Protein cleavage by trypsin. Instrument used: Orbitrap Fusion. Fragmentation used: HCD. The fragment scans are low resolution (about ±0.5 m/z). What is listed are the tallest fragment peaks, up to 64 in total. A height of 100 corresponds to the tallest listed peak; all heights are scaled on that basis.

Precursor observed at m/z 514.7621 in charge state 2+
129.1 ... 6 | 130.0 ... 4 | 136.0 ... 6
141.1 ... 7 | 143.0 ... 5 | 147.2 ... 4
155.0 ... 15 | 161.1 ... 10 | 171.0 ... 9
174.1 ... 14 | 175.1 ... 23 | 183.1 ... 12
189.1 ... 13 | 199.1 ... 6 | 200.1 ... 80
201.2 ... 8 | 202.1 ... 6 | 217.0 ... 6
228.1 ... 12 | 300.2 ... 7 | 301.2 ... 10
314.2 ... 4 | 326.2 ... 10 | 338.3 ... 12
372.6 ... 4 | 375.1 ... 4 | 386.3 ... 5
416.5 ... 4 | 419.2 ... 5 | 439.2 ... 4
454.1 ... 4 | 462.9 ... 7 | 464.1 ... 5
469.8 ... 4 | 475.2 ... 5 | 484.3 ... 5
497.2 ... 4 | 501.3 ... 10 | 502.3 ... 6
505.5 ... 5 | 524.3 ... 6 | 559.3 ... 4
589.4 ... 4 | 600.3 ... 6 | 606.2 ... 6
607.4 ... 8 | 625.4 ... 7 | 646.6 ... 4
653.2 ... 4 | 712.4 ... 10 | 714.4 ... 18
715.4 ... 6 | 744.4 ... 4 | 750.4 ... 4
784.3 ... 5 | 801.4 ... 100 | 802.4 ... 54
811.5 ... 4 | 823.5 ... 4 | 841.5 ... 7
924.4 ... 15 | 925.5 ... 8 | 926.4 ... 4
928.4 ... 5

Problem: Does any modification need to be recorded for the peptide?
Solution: No, there is none to report.

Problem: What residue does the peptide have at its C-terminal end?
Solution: Arginine (R)

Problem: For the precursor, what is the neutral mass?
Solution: 1027.510 Da [(m/z − 1.00728) × 2].

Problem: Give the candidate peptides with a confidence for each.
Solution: NISNVYYR
Certainty: 0.99

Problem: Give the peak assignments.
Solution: 175.1 y1+; 338.3 y2+; 501.3 y3+; 600.3 y4+; 714.4 y5+; 801.4 y6+; 228.1 b2+; 484.3 y3-NH3+; 200.1 a2+; 136.0 immonium Y; 715.4 y5+ M+1; 802.4 y6+ M+1

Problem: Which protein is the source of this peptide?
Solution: Nebulette (NEBL, O76041), residues 713 to 720.